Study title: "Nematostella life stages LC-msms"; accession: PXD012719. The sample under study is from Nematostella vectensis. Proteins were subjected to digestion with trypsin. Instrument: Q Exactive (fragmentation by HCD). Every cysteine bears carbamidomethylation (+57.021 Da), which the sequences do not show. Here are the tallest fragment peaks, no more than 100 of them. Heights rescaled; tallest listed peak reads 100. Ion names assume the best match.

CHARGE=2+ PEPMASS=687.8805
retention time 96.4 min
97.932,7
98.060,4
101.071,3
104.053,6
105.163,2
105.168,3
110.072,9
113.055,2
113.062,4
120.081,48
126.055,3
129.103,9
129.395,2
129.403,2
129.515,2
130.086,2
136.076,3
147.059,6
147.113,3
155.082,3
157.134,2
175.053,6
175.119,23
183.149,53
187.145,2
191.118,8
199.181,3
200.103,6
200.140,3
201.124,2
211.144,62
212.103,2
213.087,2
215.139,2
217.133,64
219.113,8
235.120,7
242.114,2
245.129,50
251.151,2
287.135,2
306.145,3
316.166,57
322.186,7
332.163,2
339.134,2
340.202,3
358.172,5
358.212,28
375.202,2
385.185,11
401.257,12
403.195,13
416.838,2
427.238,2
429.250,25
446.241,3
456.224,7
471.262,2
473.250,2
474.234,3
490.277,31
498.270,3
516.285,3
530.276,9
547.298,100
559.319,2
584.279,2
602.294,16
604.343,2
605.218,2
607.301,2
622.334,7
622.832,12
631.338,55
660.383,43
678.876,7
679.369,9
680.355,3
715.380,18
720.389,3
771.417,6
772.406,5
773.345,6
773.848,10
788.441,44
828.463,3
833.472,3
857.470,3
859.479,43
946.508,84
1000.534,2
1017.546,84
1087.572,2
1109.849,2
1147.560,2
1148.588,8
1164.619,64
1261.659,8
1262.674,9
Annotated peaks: {"101.071": "imm(Q)", "120.081": "imm(F)", "155.082": "int(GP)", "175.119": "y1", "183.149": "a2", "191.118": "int(FA-CO)", "200.103": "int(AQ)", "211.144": "b2", "217.133": "int(PF-CO)", "219.113": "int(FA)", "245.129": "int(PF)", "287.135": "int(SAQ)", "306.145": "int(FAS)", "316.166": "int(PFA)", "322.186": "y2", "340.202": "b3-H2O", "358.172": "int(ASAQ)", "358.212": "b3", "401.257": "a4", "403.195": "int(PFAS)", "429.250": "b4", "473.250": "y4-NH3", "474.234": "int(PFASA)", "490.277": "y4", "498.270": "b5-H2O", "516.285": "b5", "530.276": "y5-NH3", "547.298": "y5", "602.294": "int(PFASAQ)", "622.334": "y12-H2O 2+", "631.338": "y12 2+", "660.383": "y6", "678.876": "p-H2O 2+", "679.369": "p-NH3 2+", "715.380": "b7", "771.417": "y7-NH3", "788.441": "y7", "828.463": "b8", "859.479": "y8", "946.508": "y9", "1017.546": "y10", "1164.619": "y11", "1261.659": "y12"}
ID: LPFASAQIGPAFR 0.99
Formula: C65H99N17O16 | Theoretical neutral mass: 1373.7456 Da | Error: +0.6 ppm | Intensity explained: 84% | From protein: Glycine--tRNA ligase (NEMVEDRAFT_v1g162025, A7RRU7) | Location: 265-277 | Species: Nematostella vectensis | Neutral mass: 1373.746 Da | Residues whose order the peaks leave open: P10-A11